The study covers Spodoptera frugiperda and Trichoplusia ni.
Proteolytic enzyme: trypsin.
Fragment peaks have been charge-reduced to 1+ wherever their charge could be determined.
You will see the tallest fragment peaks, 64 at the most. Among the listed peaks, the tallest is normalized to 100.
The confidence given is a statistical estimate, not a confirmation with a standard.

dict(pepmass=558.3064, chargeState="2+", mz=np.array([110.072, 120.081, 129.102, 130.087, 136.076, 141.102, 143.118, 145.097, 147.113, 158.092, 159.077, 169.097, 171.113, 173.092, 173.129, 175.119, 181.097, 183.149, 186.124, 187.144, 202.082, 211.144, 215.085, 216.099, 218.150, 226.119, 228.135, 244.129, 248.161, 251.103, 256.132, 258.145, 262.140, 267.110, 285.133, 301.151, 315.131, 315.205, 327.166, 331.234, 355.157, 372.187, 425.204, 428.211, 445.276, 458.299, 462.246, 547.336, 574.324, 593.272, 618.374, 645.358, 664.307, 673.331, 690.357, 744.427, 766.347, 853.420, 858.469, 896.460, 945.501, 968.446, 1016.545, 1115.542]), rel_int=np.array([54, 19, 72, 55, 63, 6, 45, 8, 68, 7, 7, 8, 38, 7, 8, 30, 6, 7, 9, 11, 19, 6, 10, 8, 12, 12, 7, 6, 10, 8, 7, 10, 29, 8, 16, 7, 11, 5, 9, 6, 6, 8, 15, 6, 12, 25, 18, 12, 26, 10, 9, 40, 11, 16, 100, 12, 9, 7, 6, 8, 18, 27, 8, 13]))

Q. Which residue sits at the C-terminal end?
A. Lysine, symbol K.

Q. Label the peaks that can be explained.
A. 147.113 y1 +K; 218.150 y2 +A; 331.234 y3 +L; 445.276 y4 +N; 574.324 y5 +E; 645.358 y6 +A; 744.427 y7 +V; 858.469 y8 +N; 945.501 y9 +S; 1016.545 y10 +A; 171.113 b2 +VA; 258.145 b3 +S; 372.187 b4 +N; 129.102 y1-H2O; 130.087 y1-NH3; 143.118 a2; 301.151 int SNV; 315.131 int AEN; 428.211 int AENL

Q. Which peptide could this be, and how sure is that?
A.
1) VASNVAENLAK (99%)

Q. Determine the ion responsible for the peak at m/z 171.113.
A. m/z 171.113 is labelled b2, which refers to the first 2 residues (VA), charge 1+.